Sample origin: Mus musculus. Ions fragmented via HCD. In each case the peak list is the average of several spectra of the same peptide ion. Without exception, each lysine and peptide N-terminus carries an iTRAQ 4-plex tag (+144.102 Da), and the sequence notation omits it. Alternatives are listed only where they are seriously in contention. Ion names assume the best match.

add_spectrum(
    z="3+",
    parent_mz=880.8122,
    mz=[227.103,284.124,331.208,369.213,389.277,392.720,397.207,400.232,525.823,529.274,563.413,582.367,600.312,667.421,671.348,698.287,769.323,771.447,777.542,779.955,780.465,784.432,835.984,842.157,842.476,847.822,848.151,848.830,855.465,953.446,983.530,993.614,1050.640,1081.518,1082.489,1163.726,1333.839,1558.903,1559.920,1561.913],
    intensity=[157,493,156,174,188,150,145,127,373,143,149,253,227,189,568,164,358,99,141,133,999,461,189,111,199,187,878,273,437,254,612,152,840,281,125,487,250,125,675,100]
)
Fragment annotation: 227.103 = int PE | 284.124 = int PEG | 331.208 = b(2) | 389.277 = y(4)++ | 397.207 = int PEGL | 400.232 = b(3)-H3PO4 | 525.823 = y(7)++ | 529.274 = b(4)-H3PO4 | 563.413 = y(2) | 582.367 = y(8)++ | 600.312 = b(5)-H3PO4 | 667.421 = y(10)++ | 671.348 = b(6)-H3PO4 | 698.287 = b(5) | 769.323 = b(6) | 777.542 = y(4) | 780.465 = y(12)++ | 784.432 = b(7)-H3PO4 | 835.984 = y(13)-NH3++ | 848.151 = precursor-H3PO4+++ | 855.465 = b(8)-H3PO4 | 953.446 = b(8) | 983.530 = b(9)-H3PO4 | 993.614 = y(6) | 1050.640 = y(7) | 1081.518 = b(9) | 1163.726 = y(8) | 1333.839 = y(10) | 1559.920 = y(12)
Suggested sequence: SVS[Phospho]EAALAQPEGLLGTDTLKK, 95% or S[Phospho]VSEAALAQPEGLLGTDTLKK, 5%
The peaks do not settle the modification site.
Modified residues: phosphorylation on S3
Molecular formula: C104[13C]9H195N27[15N]3O39P
Monoisotopic mass: 2639.4148 Da
Matched intensity: 86%
Species: Mus musculus
Order taken from the database: S1-V2, S3-A5, L7-A8, P10-E11, G12-L13, T16-D17, T18-L19